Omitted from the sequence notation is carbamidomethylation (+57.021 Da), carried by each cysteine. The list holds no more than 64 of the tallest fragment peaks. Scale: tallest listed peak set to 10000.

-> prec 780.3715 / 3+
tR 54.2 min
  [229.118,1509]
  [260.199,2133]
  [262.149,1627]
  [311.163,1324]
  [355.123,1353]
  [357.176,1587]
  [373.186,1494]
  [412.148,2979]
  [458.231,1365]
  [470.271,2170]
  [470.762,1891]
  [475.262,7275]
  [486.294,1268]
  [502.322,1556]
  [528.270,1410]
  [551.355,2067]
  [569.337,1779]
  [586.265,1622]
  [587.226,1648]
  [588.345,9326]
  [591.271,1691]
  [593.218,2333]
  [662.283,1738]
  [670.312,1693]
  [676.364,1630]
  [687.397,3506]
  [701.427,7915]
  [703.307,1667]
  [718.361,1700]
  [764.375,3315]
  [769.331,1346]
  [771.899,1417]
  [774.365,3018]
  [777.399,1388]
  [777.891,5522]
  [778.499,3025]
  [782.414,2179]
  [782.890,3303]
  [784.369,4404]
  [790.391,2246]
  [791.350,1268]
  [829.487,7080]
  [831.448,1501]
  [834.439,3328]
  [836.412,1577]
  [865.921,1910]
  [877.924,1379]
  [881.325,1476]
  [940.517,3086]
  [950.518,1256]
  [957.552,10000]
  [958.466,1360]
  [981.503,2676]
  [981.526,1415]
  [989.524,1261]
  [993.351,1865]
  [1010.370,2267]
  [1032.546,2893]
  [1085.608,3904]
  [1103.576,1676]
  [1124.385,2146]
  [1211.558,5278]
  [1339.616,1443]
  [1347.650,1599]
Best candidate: EQDGYSNSEMLQQQILNVSR
Conf.: near certain, 99%
Modified residues: none | Calculated mass: 2338.0859 Da | Explained intensity: 44% | Backbone bonds with an ion: 10 of 19 | Precursor neutral mass: 2338.093 Da | Order not shown by the fragments: E1-Y5, S6-S8, M10-L11, N17-V18, S19-R20
Peak annotations: 262.149 y2; 475.262 y4; 588.345 y5; 701.427 y6; 829.487 y7; 957.552 y8; 1085.608 y9; 593.218 b5; 881.325 b8; 1010.370 b9; 458.231 y4-NH3; 940.517 y8-NH3; 470.271 y8-H2O 2+; 470.762 y8-NH3 2+; 355.123 b3-H2O; 412.148 b4-H2O; 993.351 b9-NH3; 1124.385 b10-NH3; 774.365 p-H2O 3+

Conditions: The sample is from Arabidopsis thaliana. Digestion enzyme: trypsin. The measurements were made on maXis.